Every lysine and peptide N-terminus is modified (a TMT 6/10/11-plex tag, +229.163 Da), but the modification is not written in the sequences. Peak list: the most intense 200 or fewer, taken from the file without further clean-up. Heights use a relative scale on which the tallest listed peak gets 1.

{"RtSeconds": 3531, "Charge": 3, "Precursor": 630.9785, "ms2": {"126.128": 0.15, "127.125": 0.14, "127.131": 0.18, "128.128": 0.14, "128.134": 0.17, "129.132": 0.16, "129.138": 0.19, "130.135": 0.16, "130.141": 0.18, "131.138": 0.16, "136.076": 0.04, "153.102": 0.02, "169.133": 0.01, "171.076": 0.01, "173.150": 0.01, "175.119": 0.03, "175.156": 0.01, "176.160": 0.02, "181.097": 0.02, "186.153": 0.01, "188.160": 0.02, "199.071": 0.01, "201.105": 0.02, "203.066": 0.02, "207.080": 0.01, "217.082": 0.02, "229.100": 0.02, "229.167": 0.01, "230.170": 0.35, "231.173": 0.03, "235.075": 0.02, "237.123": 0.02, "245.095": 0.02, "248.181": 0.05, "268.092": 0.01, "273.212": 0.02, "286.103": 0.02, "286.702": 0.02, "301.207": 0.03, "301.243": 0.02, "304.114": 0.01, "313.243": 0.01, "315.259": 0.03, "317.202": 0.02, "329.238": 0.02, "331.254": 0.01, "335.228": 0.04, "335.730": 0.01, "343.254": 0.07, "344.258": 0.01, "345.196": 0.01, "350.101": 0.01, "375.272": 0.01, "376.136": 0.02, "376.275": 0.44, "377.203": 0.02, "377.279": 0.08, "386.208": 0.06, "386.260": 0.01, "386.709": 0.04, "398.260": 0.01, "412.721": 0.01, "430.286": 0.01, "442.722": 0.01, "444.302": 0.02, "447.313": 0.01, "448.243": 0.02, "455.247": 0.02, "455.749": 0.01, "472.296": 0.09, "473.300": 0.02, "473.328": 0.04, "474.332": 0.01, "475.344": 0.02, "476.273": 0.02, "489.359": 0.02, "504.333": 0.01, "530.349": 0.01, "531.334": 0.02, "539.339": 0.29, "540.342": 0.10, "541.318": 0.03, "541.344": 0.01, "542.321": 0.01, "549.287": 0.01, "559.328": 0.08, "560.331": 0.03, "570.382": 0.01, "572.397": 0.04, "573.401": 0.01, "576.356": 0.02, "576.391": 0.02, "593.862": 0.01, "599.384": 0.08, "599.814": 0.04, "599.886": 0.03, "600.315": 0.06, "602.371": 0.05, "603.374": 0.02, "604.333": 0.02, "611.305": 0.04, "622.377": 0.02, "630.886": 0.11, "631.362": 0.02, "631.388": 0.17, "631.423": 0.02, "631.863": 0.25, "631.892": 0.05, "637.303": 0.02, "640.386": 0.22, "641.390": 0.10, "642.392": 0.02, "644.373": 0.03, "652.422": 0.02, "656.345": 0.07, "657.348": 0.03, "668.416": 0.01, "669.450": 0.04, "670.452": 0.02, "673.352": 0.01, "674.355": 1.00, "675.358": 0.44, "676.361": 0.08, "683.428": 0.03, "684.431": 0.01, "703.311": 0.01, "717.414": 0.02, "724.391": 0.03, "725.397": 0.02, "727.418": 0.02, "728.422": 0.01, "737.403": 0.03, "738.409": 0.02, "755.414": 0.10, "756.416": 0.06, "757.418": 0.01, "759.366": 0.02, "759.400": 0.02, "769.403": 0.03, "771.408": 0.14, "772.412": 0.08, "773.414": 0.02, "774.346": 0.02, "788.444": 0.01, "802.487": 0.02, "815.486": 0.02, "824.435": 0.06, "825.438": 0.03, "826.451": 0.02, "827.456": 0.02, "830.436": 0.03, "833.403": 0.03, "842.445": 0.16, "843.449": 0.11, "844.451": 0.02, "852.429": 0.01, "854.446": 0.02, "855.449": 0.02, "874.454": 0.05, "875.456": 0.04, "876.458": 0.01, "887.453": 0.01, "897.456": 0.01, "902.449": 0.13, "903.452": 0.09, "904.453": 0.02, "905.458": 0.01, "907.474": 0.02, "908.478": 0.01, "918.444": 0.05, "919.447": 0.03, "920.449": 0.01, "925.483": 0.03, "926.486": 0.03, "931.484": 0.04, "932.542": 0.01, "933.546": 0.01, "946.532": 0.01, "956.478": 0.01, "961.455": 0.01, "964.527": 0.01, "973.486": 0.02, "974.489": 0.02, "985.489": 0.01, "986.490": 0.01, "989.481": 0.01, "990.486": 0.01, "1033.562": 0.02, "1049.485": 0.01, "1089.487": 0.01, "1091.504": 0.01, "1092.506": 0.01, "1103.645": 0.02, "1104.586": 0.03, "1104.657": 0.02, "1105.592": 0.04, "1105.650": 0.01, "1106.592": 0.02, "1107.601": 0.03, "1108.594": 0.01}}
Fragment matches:
126.128	reporter
127.125	reporter
127.131	reporter
128.128	reporter
128.134	reporter
129.132	reporter
129.138	reporter
130.135	reporter
130.141	reporter
131.138	reporter
136.076	imm Y
199.071	int ES-H2O
203.066	int SD
217.082	int ES
230.170	tag ion
231.173	tag ion M+1
245.095	int PM[Oxidation]
286.103	int SDT-H2O
304.114	int SDT
315.259	a1+
343.254	b1+
344.258	b1+ M+1
376.136	int PM[Oxidation]M
376.275	y1+
377.279	y1+ M+1
412.721	y5-H2O++
444.302	a2+
472.296	b2+
473.300	b2+ M+1
531.334	a3+
539.339	y2+
540.342	y2+ M+1
541.318	b3-H2O+
541.344	y2+ M+2
542.321	b3-H2O+ M+1
559.328	b3+
560.331	b3+ M+1
622.377	y3-H2O+
640.386	y3+
641.390	y3+ M+1
642.392	y3+ M+2
656.345	b4-H2O+
657.348	b4-H2O+ M+1
674.355	b4+
675.358	b4+ M+1
676.361	b4+ M+2
737.403	y4-H2O+
738.409	y4-H2O+ M+1
755.414	y4+
756.416	y4+ M+1
757.418	y4+ M+2
771.408	b5+
772.412	b5+ M+1
773.414	b5+ M+2
824.435	y5-H2O+
825.438	y5-H2O+ M+1
842.445	y5+
843.449	y5+ M+1
844.451	y5+ M+2
854.446	b6-CH4SO+
855.449	b6-CH4SO+ M+1
918.444	b6+
919.447	b6+ M+1
920.449	b6+ M+2
973.486	y6+
974.489	y6+ M+1
985.489	b7-CH4SO+
986.490	b7-CH4SO+ M+1
1049.485	b7+
Suggested sequence: LESDPM[Oxidation]MSDTYK (leaning, 80%) / LESDPMM[Oxidation]SDTYK (doubtful, 15%)
The fragments leave the site open.

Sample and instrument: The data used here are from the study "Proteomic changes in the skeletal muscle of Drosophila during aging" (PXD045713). In terms of species, the sample is from Drosophila melanogaster. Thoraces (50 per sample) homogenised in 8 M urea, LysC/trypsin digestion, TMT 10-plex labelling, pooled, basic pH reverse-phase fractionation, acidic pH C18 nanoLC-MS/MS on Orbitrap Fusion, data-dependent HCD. Conditions of this sample: run type: fraction series; strain: w1118; material: thorax (skeletal muscle), male; mixed conditions: age 1 week and 8 weeks; fraction: 9. Digestion protease: trypsin. Instrument = Orbitrap Fusion; fragmentation = HCD.